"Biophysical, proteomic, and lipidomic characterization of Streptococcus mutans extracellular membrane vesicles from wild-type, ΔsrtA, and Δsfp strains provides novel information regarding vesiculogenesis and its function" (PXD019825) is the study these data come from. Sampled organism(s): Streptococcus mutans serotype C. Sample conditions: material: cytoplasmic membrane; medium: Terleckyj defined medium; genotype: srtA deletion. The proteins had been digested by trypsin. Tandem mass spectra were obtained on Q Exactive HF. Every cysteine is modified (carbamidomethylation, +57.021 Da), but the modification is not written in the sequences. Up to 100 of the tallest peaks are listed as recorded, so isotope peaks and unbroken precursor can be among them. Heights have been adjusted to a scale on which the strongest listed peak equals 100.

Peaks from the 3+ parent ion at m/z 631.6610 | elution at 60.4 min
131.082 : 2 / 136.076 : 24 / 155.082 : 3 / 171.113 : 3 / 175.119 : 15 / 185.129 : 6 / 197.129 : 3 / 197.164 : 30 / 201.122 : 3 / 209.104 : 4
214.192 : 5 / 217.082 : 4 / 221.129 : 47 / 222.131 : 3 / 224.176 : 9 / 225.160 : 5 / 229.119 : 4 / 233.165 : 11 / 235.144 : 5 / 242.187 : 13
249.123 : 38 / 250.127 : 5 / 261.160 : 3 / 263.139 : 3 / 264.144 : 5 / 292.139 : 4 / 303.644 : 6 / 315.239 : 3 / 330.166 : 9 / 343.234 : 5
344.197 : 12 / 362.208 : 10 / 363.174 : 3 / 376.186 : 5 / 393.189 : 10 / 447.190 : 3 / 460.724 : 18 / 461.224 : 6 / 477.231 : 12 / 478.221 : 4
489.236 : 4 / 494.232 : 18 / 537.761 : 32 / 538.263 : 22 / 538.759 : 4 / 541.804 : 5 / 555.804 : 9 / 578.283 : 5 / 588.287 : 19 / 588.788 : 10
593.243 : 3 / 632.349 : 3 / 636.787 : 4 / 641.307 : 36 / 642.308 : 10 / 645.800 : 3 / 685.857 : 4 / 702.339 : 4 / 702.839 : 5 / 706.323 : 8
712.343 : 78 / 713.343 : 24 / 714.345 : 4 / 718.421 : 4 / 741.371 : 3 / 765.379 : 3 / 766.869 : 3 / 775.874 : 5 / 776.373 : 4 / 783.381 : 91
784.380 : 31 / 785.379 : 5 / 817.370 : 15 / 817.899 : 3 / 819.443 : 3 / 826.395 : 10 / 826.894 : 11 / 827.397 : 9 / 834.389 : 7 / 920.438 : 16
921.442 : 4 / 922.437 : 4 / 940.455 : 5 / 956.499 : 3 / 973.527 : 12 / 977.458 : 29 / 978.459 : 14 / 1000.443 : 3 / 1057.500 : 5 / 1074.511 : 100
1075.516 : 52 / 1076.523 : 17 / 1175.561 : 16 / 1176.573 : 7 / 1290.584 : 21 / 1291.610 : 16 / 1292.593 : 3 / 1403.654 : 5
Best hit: KITFLDTPGHAAFTSMR (0.99)
Modified residues: none | Molecular formula: C85H133N23O24S | Theoretical neutral mass: 1891.9615 Da | Mass error: -0.1 ppm | Share of listed intensity explained: 85% | Bond coverage: 14 of 16 | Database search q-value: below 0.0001 | From protein: Translation initiation factor IF-2 (infB, Q8DVP9) | Residues: 468-484 | Organism: Streptococcus mutans | Observed mass: 1891.961 Da | Stretches of unproven order: K1-I2, S15-M16
Matched peaks:
155.082: int. PG
175.119: y1
201.122: int. LD-CO
209.104: int. HA
214.192: a2
217.082: int. DT
221.129: int. TF-CO
222.131: int. TF-CO 13C
224.176: b2-H2O
225.160: b2-NH3
229.119: int. LD
233.165: int. FL-CO
242.187: b2
249.123: int. TF
250.127: int. TF 13C
261.160: int. FL
292.139: int. PGH
315.239: a3
330.166: int. LDT
343.234: b3
344.197: int. ITF-H2O
362.208: int. ITF
376.186: int. FLD
393.189: y3
460.724: y8 2+
461.224: y8 2+ 13C
477.231: int. TFLD
489.236: y9 2+
494.232: y4
537.761: y10 2+
538.263: y10 2+ 13C
555.804: b10 2+
588.287: y11 2+
588.788: y11 2+ 13C
636.787: y12-H2O 2+
641.307: y5
642.308: y5 13C
645.800: y12 2+
702.339: y13 2+
702.839: y13 2+ 13C
712.343: y6
713.343: y6 13C
714.345: y6 13C2
718.421: b6
765.379: y7-H2O
766.869: y14-H2O 2+
775.874: y14 2+
776.373: y14 2+ 13C
783.381: y7
784.380: y7 13C
785.379: y7 13C2
817.899: y15-NH3 2+
826.395: y15 2+
826.894: y15 2+ 13C
827.397: y15 2+ 13C2
920.438: y8
921.442: y8 13C
922.437: y8 13C2
956.499: b9-NH3
973.527: b9
977.458: y9
978.459: y9 13C
1057.500: y10-NH3
1074.511: y10
1075.516: y10 13C
1076.523: y10 13C2
1175.561: y11
1176.573: y11 13C
1290.584: y12
1403.654: y13